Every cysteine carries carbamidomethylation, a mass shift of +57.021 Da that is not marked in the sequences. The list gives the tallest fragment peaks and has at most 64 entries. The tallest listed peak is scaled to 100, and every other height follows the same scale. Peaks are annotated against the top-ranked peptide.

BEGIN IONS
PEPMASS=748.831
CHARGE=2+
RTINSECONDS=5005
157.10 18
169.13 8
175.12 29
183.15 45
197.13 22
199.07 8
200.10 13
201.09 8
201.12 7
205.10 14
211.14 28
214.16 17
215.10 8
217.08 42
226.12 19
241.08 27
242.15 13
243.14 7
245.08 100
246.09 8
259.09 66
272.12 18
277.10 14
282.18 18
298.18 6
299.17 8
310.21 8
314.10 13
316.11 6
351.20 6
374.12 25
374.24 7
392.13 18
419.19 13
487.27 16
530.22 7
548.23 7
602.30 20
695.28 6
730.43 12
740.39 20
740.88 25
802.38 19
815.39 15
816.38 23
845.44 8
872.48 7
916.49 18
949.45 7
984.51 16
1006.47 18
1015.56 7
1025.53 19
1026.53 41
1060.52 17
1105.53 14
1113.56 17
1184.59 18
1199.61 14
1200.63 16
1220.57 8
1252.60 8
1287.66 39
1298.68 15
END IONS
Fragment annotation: 277.10 [y2 +EE] | 392.13 [y3 +D] | 548.23 [y5 +GV] | 695.28 [y6 +F] | 246.09 [b2 +MN] | 487.27 [b4 +KL] | 602.30 [b5 +D] | 802.38 [b7 +AE] | 949.45 [b8 +F] | 1006.47 [b9 +G] | 1105.53 [b10 +V] | 1220.57 [b11 +D] | 259.09 [y2-H2O] | 374.12 [y3-H2O] | 272.12 [int GVD] | 316.11 [int DAE] | 419.19 [int FGVD]
Candidate: MNKLDAEFGVDEE
Probability correct: 0.99
Modifications: none
Monoisotopic mass: 1495.6501 Da
Share of listed intensity explained: 25%
Protein's organism: Ruegeria pomeroyi
Residues the ladder does not order: M1-N2, K3-L4, A6-E7

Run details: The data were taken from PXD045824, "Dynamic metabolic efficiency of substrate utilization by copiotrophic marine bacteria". The study's record names Alteromonas macleodii and Ruegeria pomeroyi DSS-3. Recorded for this sample: strain: DSS-3; material: cells; medium: acetate. Cleavage enzyme: trypsin. For these measurements the instrument was Orbitrap Fusion.